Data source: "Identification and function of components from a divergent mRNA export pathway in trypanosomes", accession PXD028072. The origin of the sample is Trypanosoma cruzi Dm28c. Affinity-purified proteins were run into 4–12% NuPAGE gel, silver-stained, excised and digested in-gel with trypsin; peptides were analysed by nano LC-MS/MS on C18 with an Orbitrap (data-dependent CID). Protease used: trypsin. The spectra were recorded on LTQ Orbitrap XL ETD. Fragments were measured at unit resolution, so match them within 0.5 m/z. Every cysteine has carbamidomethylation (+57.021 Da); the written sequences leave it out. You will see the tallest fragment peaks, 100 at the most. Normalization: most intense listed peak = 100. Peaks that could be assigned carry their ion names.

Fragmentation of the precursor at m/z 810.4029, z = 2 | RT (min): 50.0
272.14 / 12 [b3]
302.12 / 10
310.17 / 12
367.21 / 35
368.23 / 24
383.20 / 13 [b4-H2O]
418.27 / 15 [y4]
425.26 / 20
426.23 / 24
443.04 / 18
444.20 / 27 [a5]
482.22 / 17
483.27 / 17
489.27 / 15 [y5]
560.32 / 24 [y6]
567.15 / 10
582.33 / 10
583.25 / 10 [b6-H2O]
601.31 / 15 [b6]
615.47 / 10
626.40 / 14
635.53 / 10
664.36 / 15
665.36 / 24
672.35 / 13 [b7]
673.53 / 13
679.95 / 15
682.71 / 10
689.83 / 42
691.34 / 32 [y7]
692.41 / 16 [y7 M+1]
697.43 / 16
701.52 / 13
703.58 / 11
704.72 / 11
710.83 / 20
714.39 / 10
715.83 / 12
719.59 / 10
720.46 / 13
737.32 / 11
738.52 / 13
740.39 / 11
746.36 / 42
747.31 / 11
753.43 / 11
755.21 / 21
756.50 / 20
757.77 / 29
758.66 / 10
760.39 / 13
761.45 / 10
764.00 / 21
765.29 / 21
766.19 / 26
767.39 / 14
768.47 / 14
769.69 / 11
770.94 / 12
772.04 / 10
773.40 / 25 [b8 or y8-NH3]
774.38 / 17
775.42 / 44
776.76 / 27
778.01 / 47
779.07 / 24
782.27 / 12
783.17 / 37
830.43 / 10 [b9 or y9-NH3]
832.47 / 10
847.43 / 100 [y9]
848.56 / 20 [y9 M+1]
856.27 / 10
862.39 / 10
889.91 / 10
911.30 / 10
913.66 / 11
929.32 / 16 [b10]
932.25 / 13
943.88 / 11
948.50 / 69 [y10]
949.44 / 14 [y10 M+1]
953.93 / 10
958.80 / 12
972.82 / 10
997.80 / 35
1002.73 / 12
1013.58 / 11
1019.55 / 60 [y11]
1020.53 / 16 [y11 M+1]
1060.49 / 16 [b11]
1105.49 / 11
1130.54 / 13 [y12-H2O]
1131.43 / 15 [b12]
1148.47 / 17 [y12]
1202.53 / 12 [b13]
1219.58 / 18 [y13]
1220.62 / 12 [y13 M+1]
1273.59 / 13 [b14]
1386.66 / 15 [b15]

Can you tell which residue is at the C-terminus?
Lysine (K).

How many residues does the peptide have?
17 residues long.

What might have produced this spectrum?
AEAEAEATGVMAAAISK (0.99)